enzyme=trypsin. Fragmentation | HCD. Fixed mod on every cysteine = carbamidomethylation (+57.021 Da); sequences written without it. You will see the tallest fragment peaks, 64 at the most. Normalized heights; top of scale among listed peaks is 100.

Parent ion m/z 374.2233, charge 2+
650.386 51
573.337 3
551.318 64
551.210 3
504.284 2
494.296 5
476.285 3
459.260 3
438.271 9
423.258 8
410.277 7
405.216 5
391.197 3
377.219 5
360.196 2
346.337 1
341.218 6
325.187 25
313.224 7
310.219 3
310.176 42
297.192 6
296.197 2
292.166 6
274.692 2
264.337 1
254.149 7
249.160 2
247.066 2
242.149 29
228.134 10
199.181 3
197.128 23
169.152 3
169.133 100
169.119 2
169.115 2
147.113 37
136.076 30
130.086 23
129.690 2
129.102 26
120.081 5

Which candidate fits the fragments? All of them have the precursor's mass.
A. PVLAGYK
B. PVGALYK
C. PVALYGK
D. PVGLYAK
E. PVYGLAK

Answer: B
Totals of matched b and y ions: 7 for A, 10 for B, 4 for C, 6 for D and 5 for E.

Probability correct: 0.99
Fragment ions: y1+ = 147.113, y2+ = 310.176, y3+ = 423.258, y4+ = 494.296, y5+ = 551.318, y6+ = 650.386, b2+ = 197.128, b3+ = 254.149, b4+ = 325.187, b5+ = 438.271, y1-H2O+ = 129.102, y1-NH3+ = 130.086, y2-H2O+ = 292.166, y4-H2O+ = 476.285, a2+ = 169.133, a4+ = 297.192, a5+ = 410.277, int. VGA = 228.134, int. GAL = 242.149, int. VGAL = 341.218, int. GALY = 405.216, imm(Y) = 136.076